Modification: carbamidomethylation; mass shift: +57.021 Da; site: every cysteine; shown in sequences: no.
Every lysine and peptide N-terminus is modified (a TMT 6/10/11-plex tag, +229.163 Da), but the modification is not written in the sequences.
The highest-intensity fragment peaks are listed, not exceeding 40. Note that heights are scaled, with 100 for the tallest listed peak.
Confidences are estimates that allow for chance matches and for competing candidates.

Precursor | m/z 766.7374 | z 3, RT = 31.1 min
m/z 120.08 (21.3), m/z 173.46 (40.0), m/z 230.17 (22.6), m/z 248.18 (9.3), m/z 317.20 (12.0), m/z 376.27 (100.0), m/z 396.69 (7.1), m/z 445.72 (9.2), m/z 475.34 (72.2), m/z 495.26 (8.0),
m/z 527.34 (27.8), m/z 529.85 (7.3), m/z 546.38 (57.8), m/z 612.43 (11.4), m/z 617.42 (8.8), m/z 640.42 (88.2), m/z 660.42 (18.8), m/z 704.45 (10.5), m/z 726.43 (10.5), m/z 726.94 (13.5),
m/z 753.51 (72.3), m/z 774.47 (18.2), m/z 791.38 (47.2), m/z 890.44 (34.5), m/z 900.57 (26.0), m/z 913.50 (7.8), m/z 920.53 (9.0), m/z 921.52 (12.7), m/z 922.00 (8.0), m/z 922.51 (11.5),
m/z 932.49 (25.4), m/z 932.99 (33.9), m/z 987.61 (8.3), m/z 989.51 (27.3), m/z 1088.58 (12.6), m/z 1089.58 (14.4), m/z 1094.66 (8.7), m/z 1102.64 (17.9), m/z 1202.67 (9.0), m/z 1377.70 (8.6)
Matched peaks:
y1	376.27
y2	475.34
y3	546.38
y4	660.42
y5	774.47
b1	317.20
b3	527.34
b4	640.42
b5	753.51
b6	900.57
b7	987.61
b8	1102.64
b10	1377.70
a4	612.43
imm F	120.08
tag ion	230.17
Peptide candidates:
1. SPLIIFSDCDM[Oxidation]NNAVK - 0.99
Calculated monoisotopic mass: 2297.1801 Da
Intensity explained: 60%
Neutral mass: 2297.190 Da
Order not shown by the fragments: P2-L3, C9-D10

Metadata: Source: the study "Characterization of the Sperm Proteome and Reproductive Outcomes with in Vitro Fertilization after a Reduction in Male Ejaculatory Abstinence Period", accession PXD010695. Sample organism: Homo sapiens. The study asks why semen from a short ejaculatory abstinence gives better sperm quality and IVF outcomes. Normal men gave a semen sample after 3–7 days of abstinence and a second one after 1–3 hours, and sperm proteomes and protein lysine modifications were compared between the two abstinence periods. Sample conditions: material: sperm from semen; clinical group: normal. The proteins were cleaved with trypsin. Instrument and fragmentation method: Orbitrap Fusion, HCD.